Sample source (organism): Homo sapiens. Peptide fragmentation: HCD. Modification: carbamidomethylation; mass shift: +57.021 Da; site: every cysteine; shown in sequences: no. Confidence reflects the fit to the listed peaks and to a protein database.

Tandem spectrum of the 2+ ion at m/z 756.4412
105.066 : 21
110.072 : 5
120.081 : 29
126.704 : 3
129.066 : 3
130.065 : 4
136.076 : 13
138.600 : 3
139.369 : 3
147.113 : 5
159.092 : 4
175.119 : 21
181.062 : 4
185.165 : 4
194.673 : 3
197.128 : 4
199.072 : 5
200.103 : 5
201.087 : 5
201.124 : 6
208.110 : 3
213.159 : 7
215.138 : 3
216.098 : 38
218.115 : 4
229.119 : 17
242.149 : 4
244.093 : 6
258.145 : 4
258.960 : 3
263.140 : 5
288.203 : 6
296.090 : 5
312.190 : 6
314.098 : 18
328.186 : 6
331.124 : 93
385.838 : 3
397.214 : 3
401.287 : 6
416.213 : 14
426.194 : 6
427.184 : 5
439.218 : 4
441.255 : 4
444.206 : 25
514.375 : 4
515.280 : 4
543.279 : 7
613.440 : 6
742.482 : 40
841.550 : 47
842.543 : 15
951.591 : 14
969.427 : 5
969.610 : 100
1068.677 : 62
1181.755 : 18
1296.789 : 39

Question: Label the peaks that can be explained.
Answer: 175.119 [y1], 288.203 [y2], 401.287 [y3], 514.375 [y4], 613.440 [y5], 742.482 [y6], 841.550 [y7], 969.610 [y8], 1068.677 [y9], 1181.755 [y10], 1296.789 [y11], 216.098 [b2], 331.124 [b3], 444.206 [b4], 543.279 [b5], 951.591 [y8-H2O], 199.072 [b2-NH3], 314.098 [b3-NH3], 426.194 [b4-H2O], 427.184 [b4-NH3], 416.213 [a4], 515.280 [a5], 185.165 [int LV-CO], 201.124 [int DL-CO], 213.159 [int LV], 229.119 [int DL], 244.093 [int QD], 328.186 [int DLV]

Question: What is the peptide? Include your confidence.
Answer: SQDLVQVEVLLLR, probability 99%

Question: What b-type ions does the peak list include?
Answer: b2, b3, b4 and b5.

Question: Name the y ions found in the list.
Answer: y1, y2, y3, y4, y5, y6, y7, y8, y9, y10 and y11.

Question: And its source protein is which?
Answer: Nuclear pore membrane glycoprotein 210 (NUP210, Q8TEM1), residues 1156 to 1168.